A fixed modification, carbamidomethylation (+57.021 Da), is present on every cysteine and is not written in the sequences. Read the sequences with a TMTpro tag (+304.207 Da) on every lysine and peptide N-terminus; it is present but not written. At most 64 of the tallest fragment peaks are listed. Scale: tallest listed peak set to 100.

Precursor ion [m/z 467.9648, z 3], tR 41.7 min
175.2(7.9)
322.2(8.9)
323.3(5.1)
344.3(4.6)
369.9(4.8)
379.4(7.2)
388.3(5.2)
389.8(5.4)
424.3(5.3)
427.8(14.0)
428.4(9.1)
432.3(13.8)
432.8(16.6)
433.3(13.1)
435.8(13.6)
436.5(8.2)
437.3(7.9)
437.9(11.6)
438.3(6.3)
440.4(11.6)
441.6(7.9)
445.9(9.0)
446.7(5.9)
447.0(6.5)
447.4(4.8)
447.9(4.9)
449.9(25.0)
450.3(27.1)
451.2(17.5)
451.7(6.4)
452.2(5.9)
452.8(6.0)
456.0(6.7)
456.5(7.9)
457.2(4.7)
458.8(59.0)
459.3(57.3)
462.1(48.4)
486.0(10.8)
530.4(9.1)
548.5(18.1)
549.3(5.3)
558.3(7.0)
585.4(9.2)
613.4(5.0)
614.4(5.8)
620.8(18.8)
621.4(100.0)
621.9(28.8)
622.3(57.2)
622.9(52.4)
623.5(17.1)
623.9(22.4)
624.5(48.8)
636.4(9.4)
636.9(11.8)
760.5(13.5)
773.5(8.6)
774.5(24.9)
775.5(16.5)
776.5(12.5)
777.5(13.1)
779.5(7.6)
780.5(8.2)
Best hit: GPAPARPK [high, 90%]
Mods: only the fixed ones; Molecular formula: C51[13C]14H110N14[15N]4O15; Theoretical neutral mass: 1400.8749 Da; Share of listed intensity explained: 15%; Species: Homo sapiens; Observed mass: 1400.873 Da; Order taken from the database: G1-P2, A5-R6, P7-K8
Fragment matches:
y4^2: 388.3
b6^2: 427.8
b2: 459.3
p-H2O^3: 462.1
b3: 530.4
y2: 548.5
y2 13C: 549.3

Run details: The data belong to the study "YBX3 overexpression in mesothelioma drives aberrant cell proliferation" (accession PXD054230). Sample origin: Homo sapiens. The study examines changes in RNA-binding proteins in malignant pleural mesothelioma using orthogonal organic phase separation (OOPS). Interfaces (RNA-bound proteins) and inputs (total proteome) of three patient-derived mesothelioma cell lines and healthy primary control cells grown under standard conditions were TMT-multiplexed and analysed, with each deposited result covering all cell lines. Sample details: material: cultured cells; extract: OOPS interface (RNA-bound proteins); mixed conditions: mesothelioma patient-derived cell lines 7T, 8T, 13T and healthy primary control cells. enzyme=trypsin. MS/MS on Orbitrap Fusion Lumos, fragmentation by CID. The fragment scans are low resolution (about ±0.5 m/z).